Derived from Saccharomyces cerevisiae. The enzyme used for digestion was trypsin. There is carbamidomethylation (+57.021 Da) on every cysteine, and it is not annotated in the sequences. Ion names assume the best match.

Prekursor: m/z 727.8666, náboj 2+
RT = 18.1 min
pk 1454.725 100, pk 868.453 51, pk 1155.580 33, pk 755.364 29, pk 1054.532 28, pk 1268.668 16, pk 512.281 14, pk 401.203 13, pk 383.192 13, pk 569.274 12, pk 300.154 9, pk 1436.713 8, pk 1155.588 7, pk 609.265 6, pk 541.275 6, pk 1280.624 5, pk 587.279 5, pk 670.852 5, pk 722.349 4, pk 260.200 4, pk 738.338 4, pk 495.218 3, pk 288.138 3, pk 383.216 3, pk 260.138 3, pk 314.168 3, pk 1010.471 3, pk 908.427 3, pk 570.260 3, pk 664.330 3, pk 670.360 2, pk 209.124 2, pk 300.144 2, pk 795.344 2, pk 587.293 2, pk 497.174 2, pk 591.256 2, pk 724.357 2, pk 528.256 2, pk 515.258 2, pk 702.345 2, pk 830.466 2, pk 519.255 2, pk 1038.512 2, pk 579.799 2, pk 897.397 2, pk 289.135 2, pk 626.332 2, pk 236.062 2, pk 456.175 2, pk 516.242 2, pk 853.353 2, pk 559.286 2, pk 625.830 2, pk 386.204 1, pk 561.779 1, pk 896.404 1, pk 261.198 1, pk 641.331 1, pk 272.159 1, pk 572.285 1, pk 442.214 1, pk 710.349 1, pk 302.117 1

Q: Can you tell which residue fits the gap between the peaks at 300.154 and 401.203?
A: Between the peaks lies a gap of 101.049, matching threonine (T), for which the residue mass is 101.048.

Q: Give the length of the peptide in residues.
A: The peptide is 12 residues long.

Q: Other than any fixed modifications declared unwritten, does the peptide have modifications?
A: No, there is none to report.

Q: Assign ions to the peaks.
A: 260.200 is y2 +IK; 512.281 is y4 +HD; 641.331 is y5 +E; 755.364 is y6 +N; 868.453 is y7 +L; 1054.532 is y8 +W; 1155.580 is y9 +T; 1268.668 is y10 +I; 670.360 is y11(2+) +A; 300.154 is b3 +DAI; 401.203 is b4 +T; 587.279 is b5 +W; 738.338 is y6-NH3; 519.255 is y8-NH3(2+); 625.830 is y10-H2O(2+); 626.332 is y10-NH3(2+); 383.192 is b4-H2O; 569.274 is b5-H2O; 272.159 is a3; 559.286 is a5; 1454.725 is precursor; 495.218 is int. EHDI; 515.258 is int. TWLN

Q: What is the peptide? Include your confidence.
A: DAITWLNEHDIK
Match confidence: near certain, 99%

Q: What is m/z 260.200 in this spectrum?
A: m/z 260.200 is labelled y2, which refers to the last 2 residues (IK), charge 1+.